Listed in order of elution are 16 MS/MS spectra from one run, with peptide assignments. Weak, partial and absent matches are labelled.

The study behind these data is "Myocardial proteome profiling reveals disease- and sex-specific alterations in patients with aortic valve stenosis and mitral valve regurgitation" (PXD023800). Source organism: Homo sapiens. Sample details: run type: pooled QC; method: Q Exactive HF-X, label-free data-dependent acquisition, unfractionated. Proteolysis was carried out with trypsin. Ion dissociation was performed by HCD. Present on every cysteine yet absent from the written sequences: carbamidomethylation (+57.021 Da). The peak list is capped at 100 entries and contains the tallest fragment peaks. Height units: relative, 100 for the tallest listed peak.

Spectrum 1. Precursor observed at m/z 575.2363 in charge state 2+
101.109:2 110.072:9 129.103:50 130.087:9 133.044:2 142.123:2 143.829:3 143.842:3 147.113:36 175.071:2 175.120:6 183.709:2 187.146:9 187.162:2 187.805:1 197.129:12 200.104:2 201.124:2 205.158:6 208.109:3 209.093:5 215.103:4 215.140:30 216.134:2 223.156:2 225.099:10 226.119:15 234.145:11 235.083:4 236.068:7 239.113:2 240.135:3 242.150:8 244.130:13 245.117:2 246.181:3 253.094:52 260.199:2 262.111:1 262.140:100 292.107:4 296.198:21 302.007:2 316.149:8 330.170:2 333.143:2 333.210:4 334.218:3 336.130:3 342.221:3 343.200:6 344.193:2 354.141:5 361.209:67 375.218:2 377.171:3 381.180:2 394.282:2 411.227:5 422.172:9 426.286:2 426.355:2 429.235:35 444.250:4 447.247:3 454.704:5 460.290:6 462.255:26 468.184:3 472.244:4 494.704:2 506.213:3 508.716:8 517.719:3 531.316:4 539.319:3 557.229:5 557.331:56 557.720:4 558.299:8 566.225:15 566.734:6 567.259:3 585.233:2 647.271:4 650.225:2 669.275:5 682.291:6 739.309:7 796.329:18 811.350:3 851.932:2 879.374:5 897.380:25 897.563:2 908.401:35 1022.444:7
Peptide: DHTGGPYCDK, very high
Marked peaks: 147.113: y1, 262.140: y2, 422.172: y3, 585.233: y4, 682.291: y5, 739.309: y6, 796.329: y7, 897.380: y8, 517.719: y9^2, 253.094: b2, 354.141: b3, 468.184: b5, 129.103: y1-18, 130.087: y1-17, 244.130: y2-18, 245.117: y2-17, 879.374: y8-18, 508.716: y9-18^2, 235.083: b2-18, 336.130: b3-18, 225.099: a2, 566.225: precursor-18^2, 101.109: K immonium, 110.072: H immonium, 133.044: C(cam) immonium

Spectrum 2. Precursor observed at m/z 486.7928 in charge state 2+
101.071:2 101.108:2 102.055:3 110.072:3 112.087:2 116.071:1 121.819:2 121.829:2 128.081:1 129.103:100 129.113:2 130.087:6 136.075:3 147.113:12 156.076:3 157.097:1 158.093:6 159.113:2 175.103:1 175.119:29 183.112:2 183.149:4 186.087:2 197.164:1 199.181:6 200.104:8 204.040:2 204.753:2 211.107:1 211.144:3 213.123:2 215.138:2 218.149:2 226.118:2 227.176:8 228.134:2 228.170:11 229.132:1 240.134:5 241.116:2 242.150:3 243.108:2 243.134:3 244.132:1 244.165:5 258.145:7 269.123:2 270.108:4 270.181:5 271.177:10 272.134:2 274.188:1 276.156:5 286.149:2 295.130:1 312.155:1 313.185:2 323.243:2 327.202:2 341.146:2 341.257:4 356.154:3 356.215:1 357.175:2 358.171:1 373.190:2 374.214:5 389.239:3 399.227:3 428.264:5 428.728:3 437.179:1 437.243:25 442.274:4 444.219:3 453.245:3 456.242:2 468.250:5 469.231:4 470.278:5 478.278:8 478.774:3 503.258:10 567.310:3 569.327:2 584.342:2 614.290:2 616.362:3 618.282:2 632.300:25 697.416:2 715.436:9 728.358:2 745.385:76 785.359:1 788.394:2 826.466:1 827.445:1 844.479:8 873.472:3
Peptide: KEVQVIEK, very high
Marked peaks: 147.113: y1, 276.156: y2, 389.239: y3, 616.362: y5, 715.436: y6, 844.479: y7, 258.145: b2, 584.342: b5, 826.466: b7, 129.103: y1-18, 130.087: y1-17, 827.445: y7-17, 240.134: b2-18, 241.116: b2-17, 468.250: b4-17, 567.310: b5-17, 101.108: a1, 478.278: precursor-17^2, 101.071: Q immonium, 102.055: E immonium

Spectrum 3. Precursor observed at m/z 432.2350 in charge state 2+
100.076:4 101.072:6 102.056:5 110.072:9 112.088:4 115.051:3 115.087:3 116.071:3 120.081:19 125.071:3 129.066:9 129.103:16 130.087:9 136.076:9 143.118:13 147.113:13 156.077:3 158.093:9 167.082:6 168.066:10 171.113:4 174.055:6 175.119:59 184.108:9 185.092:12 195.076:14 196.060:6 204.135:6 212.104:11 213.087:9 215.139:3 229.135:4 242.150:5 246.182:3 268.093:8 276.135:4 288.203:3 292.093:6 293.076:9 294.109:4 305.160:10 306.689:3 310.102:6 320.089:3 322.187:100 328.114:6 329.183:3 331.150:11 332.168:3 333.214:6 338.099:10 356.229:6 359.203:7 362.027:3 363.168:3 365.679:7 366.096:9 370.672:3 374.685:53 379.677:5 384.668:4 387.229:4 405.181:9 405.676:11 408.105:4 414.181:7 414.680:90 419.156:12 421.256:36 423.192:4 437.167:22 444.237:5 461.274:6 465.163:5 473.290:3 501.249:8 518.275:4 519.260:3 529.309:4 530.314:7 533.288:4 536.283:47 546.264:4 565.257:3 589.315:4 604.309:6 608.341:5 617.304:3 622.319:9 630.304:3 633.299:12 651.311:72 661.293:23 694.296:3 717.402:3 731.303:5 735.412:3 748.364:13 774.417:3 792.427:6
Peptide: QISTWTK, low
Marked peaks: 147.113: y1, 622.319: y5, 242.150: b2, 329.183: b3, 129.103: y1-18, 130.087: y1-17, 604.309: y5-18, 359.203: y6-18^2, 101.072: a1

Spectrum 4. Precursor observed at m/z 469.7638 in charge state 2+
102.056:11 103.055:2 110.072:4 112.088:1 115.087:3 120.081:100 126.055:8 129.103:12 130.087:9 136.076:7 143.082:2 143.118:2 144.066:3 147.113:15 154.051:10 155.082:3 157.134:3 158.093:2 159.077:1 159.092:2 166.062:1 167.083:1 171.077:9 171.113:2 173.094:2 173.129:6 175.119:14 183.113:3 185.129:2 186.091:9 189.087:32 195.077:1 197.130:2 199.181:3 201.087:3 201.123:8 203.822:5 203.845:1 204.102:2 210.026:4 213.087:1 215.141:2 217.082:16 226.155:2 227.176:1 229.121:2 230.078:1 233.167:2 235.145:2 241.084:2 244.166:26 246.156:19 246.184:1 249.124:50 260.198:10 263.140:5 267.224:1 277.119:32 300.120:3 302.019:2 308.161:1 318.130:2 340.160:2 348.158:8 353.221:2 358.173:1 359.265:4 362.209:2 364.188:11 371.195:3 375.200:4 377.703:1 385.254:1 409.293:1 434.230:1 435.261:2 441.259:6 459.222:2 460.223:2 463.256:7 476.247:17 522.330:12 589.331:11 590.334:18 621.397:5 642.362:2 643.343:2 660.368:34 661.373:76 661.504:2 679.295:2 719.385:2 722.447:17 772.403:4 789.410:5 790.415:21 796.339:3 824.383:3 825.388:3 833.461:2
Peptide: SETVYVIK, very high
Marked peaks: 147.113: y1, 260.198: y2, 359.265: y3, 522.330: y4, 621.397: y5, 722.447: y6, 217.082: b2, 318.130: b3, 129.103: y1-18, 130.087: y1-17, 300.120: b3-18, 189.087: a2, 102.056: E immonium, 136.076: Y immonium

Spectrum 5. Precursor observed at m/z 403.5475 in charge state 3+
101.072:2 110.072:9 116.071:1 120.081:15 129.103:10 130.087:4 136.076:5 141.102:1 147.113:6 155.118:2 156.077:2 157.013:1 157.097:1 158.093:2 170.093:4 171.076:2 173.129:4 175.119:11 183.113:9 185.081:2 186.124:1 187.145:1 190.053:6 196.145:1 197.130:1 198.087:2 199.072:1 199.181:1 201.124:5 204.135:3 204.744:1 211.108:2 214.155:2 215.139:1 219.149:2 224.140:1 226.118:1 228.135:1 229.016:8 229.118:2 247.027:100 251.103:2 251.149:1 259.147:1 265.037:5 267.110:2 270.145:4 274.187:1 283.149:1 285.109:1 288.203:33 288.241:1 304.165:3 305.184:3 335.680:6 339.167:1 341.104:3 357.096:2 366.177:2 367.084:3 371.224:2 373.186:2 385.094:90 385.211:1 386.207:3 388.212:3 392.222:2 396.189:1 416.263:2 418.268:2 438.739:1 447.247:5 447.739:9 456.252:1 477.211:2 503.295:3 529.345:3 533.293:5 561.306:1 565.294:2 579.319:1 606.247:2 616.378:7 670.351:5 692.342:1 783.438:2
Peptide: [Gln->pyro-Glu]-QVQSLMVHQR, low
Marked peaks: 175.119: y1, 670.351: y5, 335.680: y5^2, 783.438: y6, 392.222: y6^2, 211.108: b2, 339.167: b3, 158.093: y1-17, 183.113: a2, 101.072: Q immonium, 110.072: H immonium

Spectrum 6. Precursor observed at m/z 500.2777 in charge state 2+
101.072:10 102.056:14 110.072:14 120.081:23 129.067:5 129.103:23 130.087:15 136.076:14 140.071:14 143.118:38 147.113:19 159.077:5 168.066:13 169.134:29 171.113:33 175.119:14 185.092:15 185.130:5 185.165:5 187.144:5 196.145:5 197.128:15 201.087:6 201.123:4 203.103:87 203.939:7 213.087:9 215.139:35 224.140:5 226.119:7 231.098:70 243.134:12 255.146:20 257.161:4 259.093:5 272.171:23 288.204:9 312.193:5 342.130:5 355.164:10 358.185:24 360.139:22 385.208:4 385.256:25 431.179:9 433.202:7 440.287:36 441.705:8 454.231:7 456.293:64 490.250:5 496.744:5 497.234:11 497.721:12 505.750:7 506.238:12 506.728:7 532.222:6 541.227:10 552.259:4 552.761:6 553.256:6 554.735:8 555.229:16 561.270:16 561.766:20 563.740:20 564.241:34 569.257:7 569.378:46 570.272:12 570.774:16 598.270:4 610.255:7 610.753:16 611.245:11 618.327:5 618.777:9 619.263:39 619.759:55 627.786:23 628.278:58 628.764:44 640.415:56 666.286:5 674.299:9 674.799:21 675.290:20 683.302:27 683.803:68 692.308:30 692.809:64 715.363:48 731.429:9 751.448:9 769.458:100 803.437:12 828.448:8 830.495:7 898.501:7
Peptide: TEEALALPR, very high
Marked peaks: 175.119: y1, 272.171: y2, 385.256: y3, 456.293: y4, 569.378: y5, 640.415: y6, 769.458: y7, 898.501: y8, 231.098: b2, 360.139: b3, 431.179: b4, 255.146: y2-17, 751.448: y7-18, 213.087: b2-18, 342.130: b3-18, 203.103: a2, 385.208: int EALA, 102.056: E immonium

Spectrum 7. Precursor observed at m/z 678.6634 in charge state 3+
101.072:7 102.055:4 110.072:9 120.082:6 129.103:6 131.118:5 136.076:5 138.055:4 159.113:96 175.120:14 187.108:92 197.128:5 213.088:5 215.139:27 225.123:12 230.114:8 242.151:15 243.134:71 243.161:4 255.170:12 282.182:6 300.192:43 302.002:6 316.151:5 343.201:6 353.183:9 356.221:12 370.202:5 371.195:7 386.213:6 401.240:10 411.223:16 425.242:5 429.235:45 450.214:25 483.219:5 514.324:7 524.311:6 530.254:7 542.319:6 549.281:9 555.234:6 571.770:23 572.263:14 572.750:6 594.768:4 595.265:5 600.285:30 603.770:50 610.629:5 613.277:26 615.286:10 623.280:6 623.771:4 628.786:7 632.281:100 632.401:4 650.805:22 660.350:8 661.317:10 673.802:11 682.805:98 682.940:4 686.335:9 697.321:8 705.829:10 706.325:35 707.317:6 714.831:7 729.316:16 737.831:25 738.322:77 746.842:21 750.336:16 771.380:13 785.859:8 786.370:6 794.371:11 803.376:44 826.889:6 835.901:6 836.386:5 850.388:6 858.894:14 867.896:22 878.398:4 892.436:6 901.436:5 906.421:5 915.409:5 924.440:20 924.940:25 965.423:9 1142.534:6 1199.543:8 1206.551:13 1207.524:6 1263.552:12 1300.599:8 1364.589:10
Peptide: SVLELQTGPGSSQHYGAM[Oxidation]R, very high
Marked peaks: 175.120: y1, 450.214: y4, 613.277: y5, 750.336: y6, 878.398: y7, 965.423: y8, 483.219: y8^2, 603.770: y11^2, 1263.552: y12, 632.281: y12^2, 682.805: y13^2, 803.376: y15^2, 867.896: y16^2, 924.440: y17^2, 187.108: b2, 300.192: b3, 429.235: b4, 542.319: b5, 386.213: y4-64, 549.281: y5-64, 686.335: y6-64, 1142.534: y11-64, 571.770: y11-64^2, 594.768: y11-18^2, 600.285: y12-64^2, 623.280: y12-18^2, 623.771: y12-17^2, 1300.599: y13-64, 650.805: y13-64^2, 673.802: y13-18^2, 737.831: y14-18^2, 738.322: y14-17^2, 771.380: y15-64^2, 794.371: y15-18^2, 835.901: y16-64^2, 858.894: y16-18^2, 892.436: y17-64^2, 282.182: b3-18, 411.223: b4-18, 524.311: b5-18, 159.113: a2, 401.240: a4, 514.324: a5, 215.139: int LE-28, 225.123: int LE-18, 230.114: int QT, 242.151: int LQ, 243.134: int LE, 353.183: int ELQ-18, 356.221: int LEL, 371.195: int ELQ, 101.072: Q immonium, 102.055: E immonium, 110.072: H immonium, 136.076: Y immonium, 595.265: y11-18^2 M+1, 924.940: y17^2 M+1

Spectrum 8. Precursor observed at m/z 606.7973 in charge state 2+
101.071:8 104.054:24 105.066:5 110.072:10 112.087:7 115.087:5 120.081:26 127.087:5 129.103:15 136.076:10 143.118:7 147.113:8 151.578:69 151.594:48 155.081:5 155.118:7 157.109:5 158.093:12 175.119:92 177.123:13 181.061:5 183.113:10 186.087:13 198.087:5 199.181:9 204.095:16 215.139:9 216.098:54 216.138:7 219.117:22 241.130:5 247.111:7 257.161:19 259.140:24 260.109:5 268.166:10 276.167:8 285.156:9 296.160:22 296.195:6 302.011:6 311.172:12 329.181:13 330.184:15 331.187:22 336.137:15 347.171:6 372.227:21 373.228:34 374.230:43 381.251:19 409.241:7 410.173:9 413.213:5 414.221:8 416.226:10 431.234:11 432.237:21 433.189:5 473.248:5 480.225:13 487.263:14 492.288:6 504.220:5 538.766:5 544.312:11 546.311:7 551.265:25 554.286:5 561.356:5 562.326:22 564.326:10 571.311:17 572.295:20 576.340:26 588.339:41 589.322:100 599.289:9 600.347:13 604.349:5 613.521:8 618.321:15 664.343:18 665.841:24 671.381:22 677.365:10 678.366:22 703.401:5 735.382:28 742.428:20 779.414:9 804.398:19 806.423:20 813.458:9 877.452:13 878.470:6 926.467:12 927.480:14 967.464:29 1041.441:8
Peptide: FGMAAALAGTM[Oxidation]R, very high
Marked peaks: 175.119: y1, 480.225: y4, 551.265: y5, 664.343: y6, 735.382: y7, 806.423: y8, 877.452: y9, 336.137: b3, 157.109: y1-18, 158.093: y1-17, 416.226: y4-64, 487.263: y5-64, 600.347: y6-64, 671.381: y7-64, 813.458: y9-64, 104.054: M immonium, 112.087: R-17 immonium, 120.081: F immonium
Likely co-fragmented peptide: M[Oxidation]VYWTDVAGR (2+, m/z 607.29): 247.111: b2, 410.173: b3, 618.321: y6, 804.398: y7, 967.464: y8

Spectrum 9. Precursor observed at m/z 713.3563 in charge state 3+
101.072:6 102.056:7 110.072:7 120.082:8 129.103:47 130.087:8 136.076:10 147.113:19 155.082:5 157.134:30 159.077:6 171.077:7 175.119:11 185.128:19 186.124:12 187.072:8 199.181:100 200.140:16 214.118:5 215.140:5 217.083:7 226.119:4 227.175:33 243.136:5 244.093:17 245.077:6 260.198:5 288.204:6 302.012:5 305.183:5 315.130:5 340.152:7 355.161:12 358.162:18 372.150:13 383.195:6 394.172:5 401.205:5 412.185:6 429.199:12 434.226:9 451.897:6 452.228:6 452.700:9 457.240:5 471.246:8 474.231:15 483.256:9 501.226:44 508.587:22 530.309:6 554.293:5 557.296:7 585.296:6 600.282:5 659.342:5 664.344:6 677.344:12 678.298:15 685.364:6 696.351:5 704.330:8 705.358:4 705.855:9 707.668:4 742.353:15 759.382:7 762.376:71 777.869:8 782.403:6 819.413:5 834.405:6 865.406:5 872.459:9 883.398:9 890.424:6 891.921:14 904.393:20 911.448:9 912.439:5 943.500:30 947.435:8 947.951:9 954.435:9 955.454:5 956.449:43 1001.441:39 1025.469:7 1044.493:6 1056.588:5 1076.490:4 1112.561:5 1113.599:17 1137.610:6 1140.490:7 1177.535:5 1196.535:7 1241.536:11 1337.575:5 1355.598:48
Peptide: LIEDLAKPGAEPPEEDEGTK, very high
Marked peaks: 147.113: y1, 305.183: y3, 434.226: y4, 678.298: y6, 904.393: y8, 452.700: y8^2, 1001.441: y9, 501.226: y9^2, 1355.598: y13, 742.353: y14^2, 777.869: y15^2, 834.405: y16^2, 891.921: y17^2, 956.449: y18^2, 227.175: b2, 471.246: b4, 1137.610: b11, 129.103: y1-18, 130.087: y1-17, 1241.536: y12-17, 1337.575: y13-18, 947.435: y18-18^2, 199.181: a2, 226.119: int PGA, 340.152: int IED-18, 355.161: int PGAE, 358.162: int IED, 429.199: int EDLA, 102.056: E immonium

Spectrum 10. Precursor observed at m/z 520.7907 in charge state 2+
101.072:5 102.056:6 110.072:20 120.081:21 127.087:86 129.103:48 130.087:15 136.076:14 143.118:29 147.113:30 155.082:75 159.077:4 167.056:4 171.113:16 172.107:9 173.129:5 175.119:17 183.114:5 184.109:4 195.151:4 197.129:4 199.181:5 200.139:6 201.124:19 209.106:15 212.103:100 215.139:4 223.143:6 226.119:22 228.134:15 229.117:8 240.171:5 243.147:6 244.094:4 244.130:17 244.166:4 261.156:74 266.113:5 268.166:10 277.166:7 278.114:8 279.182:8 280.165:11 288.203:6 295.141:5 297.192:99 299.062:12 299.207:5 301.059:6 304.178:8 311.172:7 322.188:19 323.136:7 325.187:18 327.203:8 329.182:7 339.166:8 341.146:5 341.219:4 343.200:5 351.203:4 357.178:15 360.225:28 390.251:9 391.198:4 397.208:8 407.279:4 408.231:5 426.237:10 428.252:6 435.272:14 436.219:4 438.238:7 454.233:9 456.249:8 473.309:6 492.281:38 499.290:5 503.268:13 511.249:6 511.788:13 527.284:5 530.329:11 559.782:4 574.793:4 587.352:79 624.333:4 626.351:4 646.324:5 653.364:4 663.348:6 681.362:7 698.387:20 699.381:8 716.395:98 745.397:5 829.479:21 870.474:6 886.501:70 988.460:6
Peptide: none found

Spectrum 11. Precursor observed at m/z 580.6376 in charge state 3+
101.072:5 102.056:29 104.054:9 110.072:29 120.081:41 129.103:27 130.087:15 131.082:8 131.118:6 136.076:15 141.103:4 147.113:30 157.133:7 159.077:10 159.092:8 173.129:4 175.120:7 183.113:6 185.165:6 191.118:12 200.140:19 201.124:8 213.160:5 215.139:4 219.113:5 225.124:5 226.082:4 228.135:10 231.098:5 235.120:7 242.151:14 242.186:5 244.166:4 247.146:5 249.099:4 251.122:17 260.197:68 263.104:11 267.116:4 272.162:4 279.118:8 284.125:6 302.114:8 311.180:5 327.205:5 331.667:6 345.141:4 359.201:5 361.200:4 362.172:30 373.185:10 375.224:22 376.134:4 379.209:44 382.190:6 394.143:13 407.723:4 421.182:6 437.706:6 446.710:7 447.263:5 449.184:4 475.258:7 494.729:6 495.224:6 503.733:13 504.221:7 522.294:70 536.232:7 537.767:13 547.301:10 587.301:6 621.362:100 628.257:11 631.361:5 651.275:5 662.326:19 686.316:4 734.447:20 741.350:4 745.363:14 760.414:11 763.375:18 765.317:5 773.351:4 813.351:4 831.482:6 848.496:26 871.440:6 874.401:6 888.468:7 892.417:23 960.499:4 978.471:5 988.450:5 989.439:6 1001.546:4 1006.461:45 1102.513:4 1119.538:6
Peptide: IQHPADTENIVFDLK, very high
Marked peaks: 147.113: y1, 260.197: y2, 375.224: y3, 522.294: y4, 621.362: y5, 734.447: y6, 848.496: y7, 242.151: b2, 379.209: b3, 547.301: b5, 662.326: b6, 331.667: b6^2, 763.375: b7, 382.190: b7^2, 892.417: b8, 446.710: b8^2, 1006.461: b9, 503.733: b9^2, 1119.538: b10, 129.103: y1-18, 130.087: y1-17, 242.186: y2-18, 960.499: y8-17, 225.124: b2-17, 361.200: b3-18, 745.363: b7-18, 373.185: b7-18^2, 874.401: b8-18, 437.706: b8-18^2, 988.450: b9-18, 989.439: b9-17, 494.729: b9-18^2, 495.224: b9-17^2, 1102.513: b10-17, 978.471: a9, 185.165: int IV-28, 200.140: int NI-28, 213.160: int IV, 228.135: int NI, 231.098: int TE, 235.120: int HP, 247.146: int VF, 263.104: int FD, 284.125: int PAD, 327.205: int NIV, 345.141: int TEN, 362.172: int VFD, 421.182: int HPAD, 475.258: int IVFD, 628.257: int PADTEN, 101.072: Q immonium, 102.056: E immonium, 110.072: H immonium, 120.081: F immonium

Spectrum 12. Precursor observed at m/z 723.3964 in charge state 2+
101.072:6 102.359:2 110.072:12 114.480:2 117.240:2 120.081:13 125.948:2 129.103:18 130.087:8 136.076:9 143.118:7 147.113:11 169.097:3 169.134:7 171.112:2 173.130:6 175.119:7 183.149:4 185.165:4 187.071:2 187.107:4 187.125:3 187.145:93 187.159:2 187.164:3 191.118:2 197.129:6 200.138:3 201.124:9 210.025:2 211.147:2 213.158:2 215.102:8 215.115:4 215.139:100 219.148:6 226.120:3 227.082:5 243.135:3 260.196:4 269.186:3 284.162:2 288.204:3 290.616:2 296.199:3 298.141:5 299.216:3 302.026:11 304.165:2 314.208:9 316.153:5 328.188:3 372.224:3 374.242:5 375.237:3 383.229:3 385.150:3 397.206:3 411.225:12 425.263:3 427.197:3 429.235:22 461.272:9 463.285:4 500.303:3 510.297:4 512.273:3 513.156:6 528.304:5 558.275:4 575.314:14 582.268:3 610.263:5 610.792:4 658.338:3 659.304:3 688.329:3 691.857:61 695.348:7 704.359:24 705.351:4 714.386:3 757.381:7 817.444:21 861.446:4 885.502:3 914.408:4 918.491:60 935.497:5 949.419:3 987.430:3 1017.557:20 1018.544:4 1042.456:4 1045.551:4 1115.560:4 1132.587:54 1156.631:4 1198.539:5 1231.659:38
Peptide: TLVDVTLENSNIK, very high
Marked peaks: 147.113: y1, 260.196: y2, 374.242: y3, 461.272: y4, 575.314: y5, 704.359: y6, 817.444: y7, 918.491: y8, 1017.557: y9, 1132.587: y10, 1231.659: y11, 215.139: b2, 314.208: b3, 429.235: b4, 528.304: b5, 129.103: y1-18, 130.087: y1-17, 1115.560: y10-17, 197.129: b2-18, 296.199: b3-18, 411.225: b4-18, 510.297: b5-18, 187.145: a2, 714.386: precursor-18^2, 173.130: int VT-28, 185.165: int LV-28, 187.107: int VD-28, 201.124: int VT, 213.158: int LV, 215.102: int VD, 243.135: int LE, 298.141: int DVT-18, 316.153: int DVT, 328.188: int LVD

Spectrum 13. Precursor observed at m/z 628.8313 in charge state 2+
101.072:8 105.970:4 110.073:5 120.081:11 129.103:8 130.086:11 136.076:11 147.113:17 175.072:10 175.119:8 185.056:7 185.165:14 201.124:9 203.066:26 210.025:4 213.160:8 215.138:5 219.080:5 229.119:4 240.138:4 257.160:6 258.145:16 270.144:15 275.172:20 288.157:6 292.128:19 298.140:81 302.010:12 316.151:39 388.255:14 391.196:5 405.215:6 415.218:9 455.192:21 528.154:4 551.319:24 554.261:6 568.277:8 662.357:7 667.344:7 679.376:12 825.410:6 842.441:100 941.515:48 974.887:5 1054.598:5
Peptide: DSLVYQYLQK, very high
Marked peaks: 147.113: y1, 275.172: y2, 388.255: y3, 551.319: y4, 679.376: y5, 842.441: y6, 941.515: y7, 1054.598: y8, 203.066: b2, 316.151: b3, 415.218: b4, 129.103: y1-18, 130.086: y1-17, 257.160: y2-18, 258.145: y2-17, 662.357: y5-17, 825.410: y6-17, 185.056: b2-18, 298.140: b3-18, 175.072: a2, 288.157: a3, 185.165: int LV-28, 201.124: int SL, 213.160: int LV, 292.128: int YQ, 391.196: int VYQ, 405.215: int QYL, 455.192: int YQY, 554.261: int VYQY, 568.277: int YQYL, 101.072: Q immonium, 136.076: Y immonium

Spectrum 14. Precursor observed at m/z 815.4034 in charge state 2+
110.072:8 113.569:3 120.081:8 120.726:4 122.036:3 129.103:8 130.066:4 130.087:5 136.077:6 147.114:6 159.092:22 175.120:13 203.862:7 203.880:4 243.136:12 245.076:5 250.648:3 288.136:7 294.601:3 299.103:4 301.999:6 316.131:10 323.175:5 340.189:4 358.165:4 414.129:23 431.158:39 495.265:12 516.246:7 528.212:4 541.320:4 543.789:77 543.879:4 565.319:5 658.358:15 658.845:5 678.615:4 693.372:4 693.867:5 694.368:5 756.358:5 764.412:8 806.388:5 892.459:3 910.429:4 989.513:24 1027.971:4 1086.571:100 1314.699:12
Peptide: WEDLPPQAQNYIR, very high
Marked peaks: 175.120: y1, 565.319: y4, 693.372: y5, 764.412: y6, 892.459: y7, 989.513: y8, 495.265: y8^2, 1086.571: y9, 543.789: y9^2, 1314.699: y11, 316.131: b2, 431.158: b3, 288.136: a2, 806.388: precursor-18^2, 245.076: int ED, 323.175: int PPQ, 358.165: int EDL, 136.077: Y immonium, 159.092: W immonium

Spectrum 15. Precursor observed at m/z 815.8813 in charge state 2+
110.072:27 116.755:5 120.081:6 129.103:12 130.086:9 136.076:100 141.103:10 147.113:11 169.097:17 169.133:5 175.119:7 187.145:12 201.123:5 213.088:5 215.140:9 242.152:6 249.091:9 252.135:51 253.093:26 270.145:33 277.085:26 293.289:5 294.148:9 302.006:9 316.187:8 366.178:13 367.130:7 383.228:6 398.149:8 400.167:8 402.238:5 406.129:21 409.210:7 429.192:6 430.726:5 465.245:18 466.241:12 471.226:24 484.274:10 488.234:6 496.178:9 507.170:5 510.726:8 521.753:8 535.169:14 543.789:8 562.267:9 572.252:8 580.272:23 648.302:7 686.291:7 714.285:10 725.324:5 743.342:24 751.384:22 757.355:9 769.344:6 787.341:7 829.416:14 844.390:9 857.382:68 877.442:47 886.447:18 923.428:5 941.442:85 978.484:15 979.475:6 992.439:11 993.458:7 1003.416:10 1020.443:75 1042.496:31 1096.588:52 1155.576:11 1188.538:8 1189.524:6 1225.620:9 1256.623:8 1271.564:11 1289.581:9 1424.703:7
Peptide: M[Oxidation]EEEPLGPDLEDLK, high
Marked peaks: 147.113: y1, 829.416: y7, 886.447: y8, 1096.588: y10, 1225.620: y11, 277.085: b2, 406.129: b3, 535.169: b4, 129.103: y1-18, 130.086: y1-17, 213.088: b2-64, 249.091: a2

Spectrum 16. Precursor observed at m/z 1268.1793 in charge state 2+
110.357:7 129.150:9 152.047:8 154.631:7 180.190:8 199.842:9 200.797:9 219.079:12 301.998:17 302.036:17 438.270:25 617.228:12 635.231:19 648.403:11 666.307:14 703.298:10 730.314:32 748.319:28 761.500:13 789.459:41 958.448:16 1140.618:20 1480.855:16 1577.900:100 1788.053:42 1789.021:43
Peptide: M[Oxidation]ATAEDLPLPPPPALEDLPLPPPK, high
Marked peaks: 438.270: y4, 648.403: y6, 761.500: y7, 1480.855: y14, 1577.900: y15, 789.459: y15^2, 1788.053: y17, 219.079: b2, 635.231: b6, 748.319: b7, 958.448: b9, 617.228: b6-18, 730.314: b7-18